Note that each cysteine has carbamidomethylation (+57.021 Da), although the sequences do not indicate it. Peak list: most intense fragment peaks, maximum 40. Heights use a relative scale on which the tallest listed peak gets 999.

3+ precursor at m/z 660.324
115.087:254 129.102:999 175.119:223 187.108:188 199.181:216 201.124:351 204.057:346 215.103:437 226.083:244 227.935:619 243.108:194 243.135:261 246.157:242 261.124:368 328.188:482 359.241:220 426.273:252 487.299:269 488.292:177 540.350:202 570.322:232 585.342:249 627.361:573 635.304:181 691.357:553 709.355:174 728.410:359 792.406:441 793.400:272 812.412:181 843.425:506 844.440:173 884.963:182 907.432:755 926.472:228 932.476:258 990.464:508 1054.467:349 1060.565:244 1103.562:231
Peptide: VDILENQLM(ox)DTGM(ox)QLAR [near certain, 99%]
Modified residues: oxidation on M9 and oxidation on M13
Theoretical neutral mass: 1977.9500 Da
Intensity explained: 44%
Backbone bonds with an ion: 11 of 16
Order not fixed by the main ion series: V1-D2, L4-Q7, G12-M13
Assignments: 175.119 is y1 | 246.157 is y2 | 359.241 is y3 | 487.299 is y4 | 691.357 is y6 | 792.406 is y7 | 907.432 is y8 | 1054.467 is y9 | 215.103 is b2 | 328.188 is b3 | 812.412 is b7 | 627.361 is y6-CH4SO | 728.410 is y7-CH4SO | 990.464 is y9-CH4SO | 187.108 is a2

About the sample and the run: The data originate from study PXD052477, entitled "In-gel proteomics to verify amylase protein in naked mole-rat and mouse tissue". Organisms in this study: Mus musculus and Heterocephalus glaber. The sample: extract: in-gel tryptic digest. Digestion of the proteins employed trypsin. Recorded with HCD fragmentation (instrument: Orbitrap Exploris 480).